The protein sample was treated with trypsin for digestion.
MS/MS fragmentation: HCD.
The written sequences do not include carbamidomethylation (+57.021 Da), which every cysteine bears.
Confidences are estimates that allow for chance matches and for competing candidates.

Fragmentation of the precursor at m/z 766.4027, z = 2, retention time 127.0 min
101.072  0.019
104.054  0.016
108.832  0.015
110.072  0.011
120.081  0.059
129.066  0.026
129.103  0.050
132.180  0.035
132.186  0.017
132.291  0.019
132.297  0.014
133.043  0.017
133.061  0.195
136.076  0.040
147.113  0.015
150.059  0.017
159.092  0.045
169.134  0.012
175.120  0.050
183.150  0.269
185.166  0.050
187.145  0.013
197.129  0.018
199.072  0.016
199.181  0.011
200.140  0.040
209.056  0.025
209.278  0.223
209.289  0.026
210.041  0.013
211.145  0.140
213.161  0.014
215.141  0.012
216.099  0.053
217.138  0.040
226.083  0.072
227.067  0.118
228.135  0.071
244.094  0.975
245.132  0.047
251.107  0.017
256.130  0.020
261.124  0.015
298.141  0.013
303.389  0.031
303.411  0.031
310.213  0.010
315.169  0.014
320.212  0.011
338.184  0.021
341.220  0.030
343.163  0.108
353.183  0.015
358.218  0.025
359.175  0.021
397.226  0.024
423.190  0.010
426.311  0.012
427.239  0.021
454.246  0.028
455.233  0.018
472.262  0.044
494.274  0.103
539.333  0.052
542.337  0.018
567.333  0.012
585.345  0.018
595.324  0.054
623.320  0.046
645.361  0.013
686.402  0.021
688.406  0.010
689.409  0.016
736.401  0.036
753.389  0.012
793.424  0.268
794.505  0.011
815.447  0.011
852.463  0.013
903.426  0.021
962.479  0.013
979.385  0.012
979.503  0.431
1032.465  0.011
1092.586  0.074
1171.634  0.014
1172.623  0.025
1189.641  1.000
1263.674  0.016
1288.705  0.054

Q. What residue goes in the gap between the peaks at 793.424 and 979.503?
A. The separation is 186.079, consistent with tryptophan (W) at residue mass 186.079.

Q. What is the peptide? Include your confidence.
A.
1) DQVPIWGLEGVYR	confident, 99%

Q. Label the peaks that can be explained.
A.
* 175.120 = y1 +R
* 338.184 = y2 +Y
* 494.274 = y4 +GV
* 623.320 = y5 +E
* 736.401 = y6 +L
* 793.424 = y7 +G
* 979.503 = y8 +W
* 1092.586 = y9 +I
* 1189.641 = y10 +P
* 595.324 = y10^2+
* 1288.705 = y11 +V
* 244.094 = b2 +DQ
* 343.163 = b3 +V
* 962.479 = y8-NH3
* 1171.634 = y10-H2O
* 1172.623 = y10-NH3
* 226.083 = b2-H2O
* 227.067 = b2-NH3
* 423.190 = b4-NH3
* 216.099 = a2
* 315.169 = a3
* 169.134 = int VP-CO
* 183.150 = int PI-CO
* 197.129 = int VP
* 200.140 = int QV-CO
* 211.145 = int PI
* 228.135 = int QV
* 310.213 = int VPI
* 397.226 = int PIW
* 454.246 = int PIWG
* 567.333 = int PIWGL
* 101.072 = imm(Q)
* 136.076 = imm(Y)
* 159.092 = imm(W)

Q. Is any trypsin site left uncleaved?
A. None were missed.

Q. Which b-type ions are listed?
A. b2 and b3.

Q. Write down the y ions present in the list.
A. y1, y2, y4, y5, y6, y7, y8, y9, y10 and y11.